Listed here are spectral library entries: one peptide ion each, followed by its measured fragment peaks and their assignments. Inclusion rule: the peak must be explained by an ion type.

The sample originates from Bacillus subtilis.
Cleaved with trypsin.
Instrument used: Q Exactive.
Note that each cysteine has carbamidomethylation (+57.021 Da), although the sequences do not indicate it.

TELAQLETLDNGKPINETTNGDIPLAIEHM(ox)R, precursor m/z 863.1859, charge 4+
101.070 | 8 Q immonium
175.118 | 5 y_1
183.148 | 9 int(PI-CO)
185.127 | 5 int(LA)
200.102 | 12 int(AQ)
203.102 | 46 a_2
211.144 | 5 int(PI)
213.087 | 4 b_2-H2O
215.138 | 5 int(TL)
231.096 | 100 b_2
242.147 | 4 int(QL)
313.188 | 21 int(LAQ)
325.188 | 4 int(PIN)
326.169 | 4 b_3-H2O
344.182 | 42 b_3
386.687 | 3 y_6 2+
397.204 | 5 b_4-H2O
415.220 | 19 b_4
454.226 | 4 int(PINE)
459.207 | 12 y_3
459.758 | 12 y_8-CH4SO 2+
491.758 | 71 y_8 2+
525.257 | 5 b_5-H2O
543.269 | 13 b_5
548.301 | 11 y_9 2+
588.256 | 14 y_4
638.344 | 9 b_6-H2O
656.356 | 5 b_6
701.339 | 13 y_5
755.897 | 5 b_14 2+
772.374 | 16 y_6
792.395 | 5 y_14 2+
855.419 | 5 y_23 3+
885.448 | 11 y_7
913.934 | 3 y_16 2+
914.433 | 5 y_16 2+ M+1
918.517 | 28 y_8-CH4SO
932.128 | 3 y_25 3+
982.518 | 94 y_8
1018.997 | 19 y_18 2+
1095.595 | 9 y_9
1267.629 | 5 y_11
Probability correct: 99%

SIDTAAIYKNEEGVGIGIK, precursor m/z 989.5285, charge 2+
129.102 | 26 y_1-H2O
130.086 | 11 y_1-NH3
136.075 | 4 Y immonium
147.113 | 25 y_1
173.128 | 31 a_2
201.123 | 18 b_2
217.082 | 9 int(DT)
244.130 | 4 int(TAA)
260.198 | 12 y_2
270.107 | 4 int(DTA-H2O)
288.120 | 6 int(DTA)
292.165 | 4 int(YK)
316.148 | 22 b_3
317.216 | 51 y_3
359.155 | 18 int(DTAA)
399.187 | 10 b_4-H2O
417.195 | 16 b_4
430.303 | 4 y_4
470.219 | 34 b_5-H2O
487.327 | 38 y_5
488.239 | 22 b_5
541.257 | 65 b_6-H2O
559.277 | 58 b_6
586.398 | 4 y_6
643.408 | 27 y_7
653.860 | 3 y_12 2+
654.348 | 19 b_7-H2O
672.352 | 27 b_7
696.834 | 3 b_13 2+
745.919 | 15 y_14 2+
772.448 | 13 y_8
781.425 | 5 y_15 2+
807.418 | 3 a_8
817.412 | 5 b_8-H2O
831.946 | 26 y_16 2+
835.416 | 5 b_8
859.923 | 3 b_17 2+
889.461 | 20 y_17 2+
901.511 | 10 y_9
980.523 | 18 p-H2O 2+
981.026 | 24 p-NH3 2+
1015.542 | 44 y_10
1126.615 | 3 y_11-NH3
1143.633 | 53 y_11
1288.697 | 5 y_12-H2O
1289.663 | 5 y_12-NH3
1306.701 | 100 y_12
1335.622 | 4 b_12
1419.797 | 37 y_13
1490.796 | 30 y_14
Probability correct: 99%

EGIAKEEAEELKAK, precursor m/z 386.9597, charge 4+
102.055 | 39 a_1
129.102 | 100 y_1-H2O
130.086 | 12 y_1-NH3
147.113 | 21 y_1
169.061 | 10 b_2-H2O
200.139 | 12 y_2-H2O
201.123 | 8 y_2-NH3
218.148 | 17 y_2
230.166 | 12 y_4 2+
282.146 | 8 b_3-H2O
285.681 | 3 y_5-H2O 2+
328.236 | 2 y_3-H2O
330.128 | 3 int(EEA)
346.244 | 12 y_3
350.203 | 4 y_6-H2O 2+
392.214 | 12 y_10 3+
394.731 | 9 y_7 2+
415.892 | 22 y_11 3+
450.240 | 7 y_8-H2O 2+
459.329 | 13 y_4
514.765 | 15 y_9-H2O 2+
523.776 | 11 y_9 2+
588.372 | 13 y_5
699.389 | 3 y_13-H2O 2+
717.415 | 7 y_6
788.455 | 4 y_7
Probability correct: 99%

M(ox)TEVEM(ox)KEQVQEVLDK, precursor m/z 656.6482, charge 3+
101.070 | 7 Q immonium
102.055 | 39 E immonium
129.102 | 96 y_1-H2O
130.086 | 30 y_1-NH3
147.113 | 61 y_1
185.091 | 25 b_2-CH4SO
201.123 | 13 int(EV-CO)
221.093 | 35 a_2
228.132 | 8 int(QV)
229.116 | 9 int(EV)
231.076 | 7 b_2-H2O
249.089 | 100 b_2
258.108 | 8 int(EQ)
262.141 | 64 y_2
276.134 | 12 int(M(ox)K)
360.125 | 7 b_3-H2O
375.221 | 47 y_3
378.134 | 34 b_3
474.289 | 29 y_4
477.203 | 8 b_4
603.336 | 33 y_5
649.850 | 9 y_11-CH4SO 2+
650.636 | 14 p-H2O 3+
681.847 | 35 y_11 2+
714.362 | 39 y_6-NH3
731.397 | 67 y_6
737.360 | 33 y_12-H2O 2+
746.368 | 31 y_12 2+
763.905 | 22 y_13-CH4SO 2+
795.905 | 46 y_13 2+
796.413 | 57 y_13 2+ M+1
828.427 | 39 y_14-CH4SO 2+
830.467 | 37 y_7
851.423 | 29 y_14-H2O 2+
860.424 | 59 y_14 2+
941.485 | 11 y_8-NH3
958.510 | 33 y_8
1087.557 | 38 y_9
1215.644 | 9 y_10
Probability correct: 99%